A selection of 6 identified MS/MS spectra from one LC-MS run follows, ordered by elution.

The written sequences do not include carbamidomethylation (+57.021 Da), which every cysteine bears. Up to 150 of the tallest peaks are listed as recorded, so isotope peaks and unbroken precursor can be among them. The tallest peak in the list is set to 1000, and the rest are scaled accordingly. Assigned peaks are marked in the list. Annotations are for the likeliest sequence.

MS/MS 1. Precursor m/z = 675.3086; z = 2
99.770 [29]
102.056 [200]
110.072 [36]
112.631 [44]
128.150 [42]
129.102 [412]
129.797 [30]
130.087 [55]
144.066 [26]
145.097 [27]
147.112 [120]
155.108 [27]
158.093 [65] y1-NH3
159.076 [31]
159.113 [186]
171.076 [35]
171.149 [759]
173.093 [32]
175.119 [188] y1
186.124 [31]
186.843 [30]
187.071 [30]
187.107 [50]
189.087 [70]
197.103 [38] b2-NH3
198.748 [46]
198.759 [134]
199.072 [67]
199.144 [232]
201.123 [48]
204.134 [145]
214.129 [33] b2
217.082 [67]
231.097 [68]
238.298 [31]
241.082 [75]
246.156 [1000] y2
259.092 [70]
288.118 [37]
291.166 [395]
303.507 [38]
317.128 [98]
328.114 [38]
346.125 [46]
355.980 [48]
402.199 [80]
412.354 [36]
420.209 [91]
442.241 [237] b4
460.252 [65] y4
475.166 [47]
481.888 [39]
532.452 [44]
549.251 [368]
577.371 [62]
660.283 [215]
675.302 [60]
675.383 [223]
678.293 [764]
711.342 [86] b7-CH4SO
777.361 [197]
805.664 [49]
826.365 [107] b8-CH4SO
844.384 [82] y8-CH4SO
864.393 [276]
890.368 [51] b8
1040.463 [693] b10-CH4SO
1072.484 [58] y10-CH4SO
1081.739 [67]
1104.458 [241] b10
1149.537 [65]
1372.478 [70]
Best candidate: GRLDM[+15.9949]ADDVDAR [good, 90%]
Order taken from the database: G1-R2, L3-D4, M5-D8, V9-D10
Further peaks fit a co-eluting peptide: VVDTEEKEDSKTADSEASVEEESGK (4+, m/z 675.31): y1 147.112, b2 199.144, y2 204.134, y3 291.166, y4 420.209, y5 549.251, y6 678.293, y7 777.361, y8 864.393

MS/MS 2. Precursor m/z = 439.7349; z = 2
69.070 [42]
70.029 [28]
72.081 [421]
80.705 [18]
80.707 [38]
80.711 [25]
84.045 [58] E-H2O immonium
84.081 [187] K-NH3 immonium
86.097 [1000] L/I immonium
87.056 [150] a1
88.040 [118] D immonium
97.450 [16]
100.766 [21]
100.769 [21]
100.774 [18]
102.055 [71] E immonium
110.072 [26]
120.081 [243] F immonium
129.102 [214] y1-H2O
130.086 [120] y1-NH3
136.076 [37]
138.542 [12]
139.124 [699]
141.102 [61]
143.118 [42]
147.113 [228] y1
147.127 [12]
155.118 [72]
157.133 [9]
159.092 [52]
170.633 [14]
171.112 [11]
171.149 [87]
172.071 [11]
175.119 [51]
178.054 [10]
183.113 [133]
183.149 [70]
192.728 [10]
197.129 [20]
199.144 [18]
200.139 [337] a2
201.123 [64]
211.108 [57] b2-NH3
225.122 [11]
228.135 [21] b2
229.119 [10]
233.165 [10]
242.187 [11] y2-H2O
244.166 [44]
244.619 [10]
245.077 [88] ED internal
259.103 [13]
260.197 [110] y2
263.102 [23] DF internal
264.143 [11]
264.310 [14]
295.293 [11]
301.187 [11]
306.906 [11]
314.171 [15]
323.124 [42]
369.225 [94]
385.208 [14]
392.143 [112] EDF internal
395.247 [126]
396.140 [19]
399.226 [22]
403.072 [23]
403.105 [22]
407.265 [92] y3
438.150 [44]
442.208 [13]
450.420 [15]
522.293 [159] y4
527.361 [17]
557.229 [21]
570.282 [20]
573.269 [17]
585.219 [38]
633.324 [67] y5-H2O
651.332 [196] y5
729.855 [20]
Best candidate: NLEDFIK [firm, 98%]
Order taken from the database: N1-L2

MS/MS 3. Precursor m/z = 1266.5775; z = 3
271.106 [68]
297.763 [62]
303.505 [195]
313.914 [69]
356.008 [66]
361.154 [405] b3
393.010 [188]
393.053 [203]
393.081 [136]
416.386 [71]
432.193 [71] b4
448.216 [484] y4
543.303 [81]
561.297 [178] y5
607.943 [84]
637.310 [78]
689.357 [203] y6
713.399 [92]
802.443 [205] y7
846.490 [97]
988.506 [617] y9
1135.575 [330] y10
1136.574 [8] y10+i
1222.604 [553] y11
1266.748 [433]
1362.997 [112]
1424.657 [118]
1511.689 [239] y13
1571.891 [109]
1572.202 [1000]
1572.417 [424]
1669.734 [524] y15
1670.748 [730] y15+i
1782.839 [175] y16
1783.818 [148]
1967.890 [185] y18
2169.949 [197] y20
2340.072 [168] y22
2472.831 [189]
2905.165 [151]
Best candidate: TQMACGGSVQTTVHGLSDNALGTCESFGEIQIGSER [good, 90%]
Order taken from the database: T1-M3, C5-H14, G15-L16, S17-D18, N19-A20, G22-T23, C24-E25, G28-E29, G33-R36

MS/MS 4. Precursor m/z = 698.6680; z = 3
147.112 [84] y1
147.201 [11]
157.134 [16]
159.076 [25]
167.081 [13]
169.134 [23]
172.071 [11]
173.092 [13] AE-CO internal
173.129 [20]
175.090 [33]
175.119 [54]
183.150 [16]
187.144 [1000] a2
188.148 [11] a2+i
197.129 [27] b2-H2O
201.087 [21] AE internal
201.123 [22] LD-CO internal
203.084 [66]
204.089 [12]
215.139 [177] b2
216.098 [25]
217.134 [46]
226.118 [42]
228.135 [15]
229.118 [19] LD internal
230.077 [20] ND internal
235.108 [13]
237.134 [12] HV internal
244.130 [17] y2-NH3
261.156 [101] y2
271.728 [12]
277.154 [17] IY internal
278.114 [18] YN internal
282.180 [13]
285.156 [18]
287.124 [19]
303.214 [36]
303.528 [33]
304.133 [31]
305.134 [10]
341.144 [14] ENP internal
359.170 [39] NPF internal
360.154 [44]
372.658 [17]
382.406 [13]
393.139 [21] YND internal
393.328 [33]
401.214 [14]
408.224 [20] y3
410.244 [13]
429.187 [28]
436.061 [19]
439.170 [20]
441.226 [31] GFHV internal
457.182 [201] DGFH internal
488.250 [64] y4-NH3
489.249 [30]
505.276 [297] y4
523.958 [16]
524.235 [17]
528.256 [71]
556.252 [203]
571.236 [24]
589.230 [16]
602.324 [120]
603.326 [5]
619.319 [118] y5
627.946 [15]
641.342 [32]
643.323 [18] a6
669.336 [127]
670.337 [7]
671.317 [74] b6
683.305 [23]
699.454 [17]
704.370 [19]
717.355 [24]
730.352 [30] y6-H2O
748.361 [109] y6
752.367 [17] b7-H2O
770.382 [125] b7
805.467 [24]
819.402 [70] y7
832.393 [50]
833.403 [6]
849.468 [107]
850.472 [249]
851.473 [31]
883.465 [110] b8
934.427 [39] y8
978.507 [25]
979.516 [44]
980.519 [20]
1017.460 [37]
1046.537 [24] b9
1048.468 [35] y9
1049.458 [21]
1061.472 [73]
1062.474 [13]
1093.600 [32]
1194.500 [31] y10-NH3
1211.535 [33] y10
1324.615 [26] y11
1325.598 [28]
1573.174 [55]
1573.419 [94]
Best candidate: TLDGFHVIYNDAENPFNK [firm, 99%]
Order taken from the database: T1-L2, D3-H6

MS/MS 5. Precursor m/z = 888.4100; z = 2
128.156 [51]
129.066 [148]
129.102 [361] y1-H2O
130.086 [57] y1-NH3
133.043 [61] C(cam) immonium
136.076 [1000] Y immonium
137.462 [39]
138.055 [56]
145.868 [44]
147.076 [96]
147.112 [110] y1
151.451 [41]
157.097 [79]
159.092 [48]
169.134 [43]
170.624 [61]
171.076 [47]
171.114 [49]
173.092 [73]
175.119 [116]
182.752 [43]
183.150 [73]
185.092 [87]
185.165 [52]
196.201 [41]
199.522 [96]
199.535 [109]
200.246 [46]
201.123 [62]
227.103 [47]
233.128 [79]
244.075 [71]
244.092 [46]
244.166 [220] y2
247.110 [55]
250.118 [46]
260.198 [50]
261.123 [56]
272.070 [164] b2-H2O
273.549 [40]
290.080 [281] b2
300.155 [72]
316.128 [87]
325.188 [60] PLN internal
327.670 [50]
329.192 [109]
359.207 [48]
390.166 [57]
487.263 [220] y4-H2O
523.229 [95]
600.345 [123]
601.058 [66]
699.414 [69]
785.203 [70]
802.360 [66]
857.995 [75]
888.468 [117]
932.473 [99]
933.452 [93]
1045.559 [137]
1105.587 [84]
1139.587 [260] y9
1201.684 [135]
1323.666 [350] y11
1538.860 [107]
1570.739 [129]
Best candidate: ECYPSPLNYFNFPK [good, 90%]
Order taken from the database: E1-C2, P4-S5, P6-F12

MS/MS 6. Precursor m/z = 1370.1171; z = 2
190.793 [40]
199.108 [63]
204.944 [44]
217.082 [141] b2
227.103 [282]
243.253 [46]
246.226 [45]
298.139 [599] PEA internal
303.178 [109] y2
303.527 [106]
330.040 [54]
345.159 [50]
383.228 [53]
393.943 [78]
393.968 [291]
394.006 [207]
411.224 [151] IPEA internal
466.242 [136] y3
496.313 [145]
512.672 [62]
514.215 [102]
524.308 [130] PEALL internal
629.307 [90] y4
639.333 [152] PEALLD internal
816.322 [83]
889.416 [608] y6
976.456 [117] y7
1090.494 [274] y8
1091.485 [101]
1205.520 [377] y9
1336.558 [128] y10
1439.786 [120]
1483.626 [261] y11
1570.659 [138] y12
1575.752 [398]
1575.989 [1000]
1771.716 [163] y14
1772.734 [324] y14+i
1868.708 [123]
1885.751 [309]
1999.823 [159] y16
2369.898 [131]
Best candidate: SEIPEALLDSNSFMDNSPYYYQR [firm, 99%]
Order taken from the database: S1-E2, I3-L7, L8-D9, S10-N11, P18-Y19, Q22-R23

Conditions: The sample originates from Schistosoma mansoni. Experimental condition: material: esophageal fragment; time: adult, 45 days after mouse infection. The peptides come from proteins digested with trypsin.